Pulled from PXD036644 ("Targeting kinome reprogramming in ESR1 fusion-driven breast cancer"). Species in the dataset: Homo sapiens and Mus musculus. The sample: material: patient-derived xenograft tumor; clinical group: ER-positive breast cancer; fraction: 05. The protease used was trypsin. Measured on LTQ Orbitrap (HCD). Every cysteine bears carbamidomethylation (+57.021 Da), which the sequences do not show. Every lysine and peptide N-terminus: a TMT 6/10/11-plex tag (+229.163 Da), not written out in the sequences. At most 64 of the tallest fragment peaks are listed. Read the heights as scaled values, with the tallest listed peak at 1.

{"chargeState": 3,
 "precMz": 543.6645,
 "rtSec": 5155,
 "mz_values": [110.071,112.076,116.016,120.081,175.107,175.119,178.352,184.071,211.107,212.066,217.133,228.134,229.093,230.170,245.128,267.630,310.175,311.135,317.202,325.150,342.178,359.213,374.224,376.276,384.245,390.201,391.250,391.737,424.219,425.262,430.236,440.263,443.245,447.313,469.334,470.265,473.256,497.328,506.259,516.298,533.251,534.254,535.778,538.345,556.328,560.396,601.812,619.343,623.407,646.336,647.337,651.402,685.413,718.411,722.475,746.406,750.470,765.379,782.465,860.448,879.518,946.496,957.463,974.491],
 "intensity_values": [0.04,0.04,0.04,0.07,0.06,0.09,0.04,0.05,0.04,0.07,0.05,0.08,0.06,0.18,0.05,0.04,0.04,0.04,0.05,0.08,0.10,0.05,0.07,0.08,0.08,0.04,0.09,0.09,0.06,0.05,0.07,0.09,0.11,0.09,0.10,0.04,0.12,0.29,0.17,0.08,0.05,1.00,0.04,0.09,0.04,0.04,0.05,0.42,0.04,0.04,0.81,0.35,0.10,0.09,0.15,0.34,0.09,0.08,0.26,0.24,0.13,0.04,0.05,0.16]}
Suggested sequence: PGLPGVPPFLLHR
How sure: confident, 99%
Next best: -
Modifications: only the fixed ones
Monoisotopic mass: 1627.9765 Da
Mass error: -3.0 ppm
Bonds covered: 9 of 12
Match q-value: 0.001
Protein's organism: Homo sapiens
Precursor neutral mass: 1627.972 Da
Stretches of unproven order: P1-G2, P4-G5, L11-H12
Peak annotations: [(175.119, "y1"), (425.262, "y3"), (538.345, "y4"), (685.413, "y5"), (782.465, "y6"), (391.737, "y6++"), (879.518, "y7"), (440.263, "y7++"), (384.245, "b2"), (497.328, "b3"), (651.402, "b5"), (750.470, "b6"), (469.334, "a3"), (623.407, "a5"), (722.475, "a6"), (110.071, "imm. H"), (120.081, "imm. F"), (230.170, "intact tag")]